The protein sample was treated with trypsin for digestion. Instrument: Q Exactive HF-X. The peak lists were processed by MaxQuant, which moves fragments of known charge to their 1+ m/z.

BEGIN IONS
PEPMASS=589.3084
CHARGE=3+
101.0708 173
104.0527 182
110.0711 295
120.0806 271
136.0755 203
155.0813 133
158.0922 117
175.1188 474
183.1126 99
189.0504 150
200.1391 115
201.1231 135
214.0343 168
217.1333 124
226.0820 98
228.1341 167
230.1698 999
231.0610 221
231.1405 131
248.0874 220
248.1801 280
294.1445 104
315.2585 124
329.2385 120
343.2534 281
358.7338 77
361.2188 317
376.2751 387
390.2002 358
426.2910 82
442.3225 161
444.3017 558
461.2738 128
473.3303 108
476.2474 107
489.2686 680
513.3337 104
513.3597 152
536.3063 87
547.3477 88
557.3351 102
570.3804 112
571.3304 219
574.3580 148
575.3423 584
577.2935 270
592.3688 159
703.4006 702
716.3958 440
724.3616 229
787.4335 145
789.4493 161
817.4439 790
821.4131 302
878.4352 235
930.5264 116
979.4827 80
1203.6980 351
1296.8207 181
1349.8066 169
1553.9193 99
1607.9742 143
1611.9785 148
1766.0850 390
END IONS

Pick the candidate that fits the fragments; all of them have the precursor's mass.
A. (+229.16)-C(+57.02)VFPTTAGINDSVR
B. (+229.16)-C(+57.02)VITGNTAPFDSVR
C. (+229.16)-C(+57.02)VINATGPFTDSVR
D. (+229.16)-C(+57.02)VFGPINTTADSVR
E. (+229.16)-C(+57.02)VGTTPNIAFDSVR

Candidate C: (+229.16)-C(+57.02)VINATGPFTDSVR.

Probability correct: 0.99
Fragment matches:
Imm-F: 120.0806
y1-NH3+: 158.0922
y1+: 175.1188
whole tag: 230.1698
y3+: 361.2188
b1+: 390.2002
a2+: 461.2738
y4+: 476.2474
b2+: 489.2686
a3+: 574.3580
y5+: 577.2935
b4+: 716.3958
y6+: 724.3616
b5+: 787.4335
y7+: 821.4131
y8+: 878.4352
y9+: 979.4827